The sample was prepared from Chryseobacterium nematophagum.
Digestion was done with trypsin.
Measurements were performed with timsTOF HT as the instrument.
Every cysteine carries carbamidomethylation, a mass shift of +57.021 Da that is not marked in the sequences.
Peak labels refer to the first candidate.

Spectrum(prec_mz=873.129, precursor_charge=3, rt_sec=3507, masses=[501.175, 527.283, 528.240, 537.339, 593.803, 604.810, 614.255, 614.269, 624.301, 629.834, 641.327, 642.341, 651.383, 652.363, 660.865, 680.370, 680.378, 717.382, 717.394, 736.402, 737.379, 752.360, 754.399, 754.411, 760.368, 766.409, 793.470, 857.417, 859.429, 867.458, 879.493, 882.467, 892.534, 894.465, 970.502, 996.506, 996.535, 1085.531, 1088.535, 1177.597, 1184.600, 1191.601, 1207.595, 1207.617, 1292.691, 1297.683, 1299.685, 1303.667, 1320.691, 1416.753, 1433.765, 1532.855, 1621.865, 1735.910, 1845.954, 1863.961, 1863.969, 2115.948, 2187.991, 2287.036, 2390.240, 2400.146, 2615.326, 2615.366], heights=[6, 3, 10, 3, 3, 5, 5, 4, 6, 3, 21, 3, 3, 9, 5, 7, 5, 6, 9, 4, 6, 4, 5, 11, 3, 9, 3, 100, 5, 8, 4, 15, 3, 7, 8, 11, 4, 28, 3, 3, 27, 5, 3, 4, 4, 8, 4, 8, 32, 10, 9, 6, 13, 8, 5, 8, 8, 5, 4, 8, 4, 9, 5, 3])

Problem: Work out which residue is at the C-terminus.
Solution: The residue is lysine (K).

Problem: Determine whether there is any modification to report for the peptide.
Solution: Modifications to report: none.

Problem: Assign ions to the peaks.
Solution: 760.368: y6 | 857.417: y7 | 970.502: y8 | 1085.531: y9 | 1184.600: y10 | 1297.683: y11 | 1621.865: y14 | 1735.910: y15 | 1863.961: y16 | 2390.240: y21 | 528.240: b5 | 641.327: b6 | 754.411: b7 | 882.467: b8 | 996.506: b9 | 1207.617: b11 | 1320.691: b12 | 1433.765: b13 | 1532.855: b14 | 754.399: y13-NH3(2+) | 1845.954: y16-H2O | 624.301: b6-NH3 | 736.402: b7-H2O | 737.379: b7-NH3 | 1303.667: b12-NH3 | 1416.753: b13-NH3 | 1292.691: a12 | 867.458: precursor-NH3(3+) | 501.175: internal PCNE | 537.339: internal PNLLV | 652.363: internal PNLLVD

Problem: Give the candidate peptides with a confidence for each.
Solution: NLNDALIQNPNLLVDIPCNELPK
Probability correct: 99%

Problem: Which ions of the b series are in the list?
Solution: b5, b6, b7, b8, b9, b11, b12, b13 and b14.